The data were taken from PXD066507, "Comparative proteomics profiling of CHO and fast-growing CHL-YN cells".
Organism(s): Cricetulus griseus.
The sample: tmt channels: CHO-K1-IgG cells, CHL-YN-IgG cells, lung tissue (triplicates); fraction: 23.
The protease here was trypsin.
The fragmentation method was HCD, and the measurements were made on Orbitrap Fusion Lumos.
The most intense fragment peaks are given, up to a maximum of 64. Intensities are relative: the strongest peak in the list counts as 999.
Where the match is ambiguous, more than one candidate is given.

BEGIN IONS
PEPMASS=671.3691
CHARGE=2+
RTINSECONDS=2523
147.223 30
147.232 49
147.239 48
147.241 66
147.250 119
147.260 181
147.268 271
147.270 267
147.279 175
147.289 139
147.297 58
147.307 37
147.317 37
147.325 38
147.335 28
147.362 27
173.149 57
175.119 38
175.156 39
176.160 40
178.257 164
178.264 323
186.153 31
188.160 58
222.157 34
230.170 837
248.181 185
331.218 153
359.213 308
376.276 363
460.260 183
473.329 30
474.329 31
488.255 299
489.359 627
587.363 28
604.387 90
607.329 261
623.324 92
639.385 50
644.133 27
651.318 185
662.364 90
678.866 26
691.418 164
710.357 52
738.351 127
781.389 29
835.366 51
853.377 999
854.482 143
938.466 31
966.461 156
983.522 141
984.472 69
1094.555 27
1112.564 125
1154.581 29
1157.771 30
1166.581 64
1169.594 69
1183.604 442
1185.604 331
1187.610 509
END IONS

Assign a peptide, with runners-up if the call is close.
[TMT6plex]-EEYSDIK[TMT6plex]
How sure: secure

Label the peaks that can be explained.
y1	376.276
y2	489.359
y3	604.387
y4	691.418
y5	854.482
y6	983.522
b1	359.213
b2	488.255
b3	651.318
b4	738.351
b5	853.377
b6	966.461
y3-NH3	587.363
b5-H2O	835.366
a1	331.218
a2	460.260
a3	623.324
a4	710.357
a6	938.466
precursor-H2O++	662.364
tag ion	230.170

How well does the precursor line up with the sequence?
Using the theoretical m/z of 671.3687, one obtains an error of +0.5 ppm.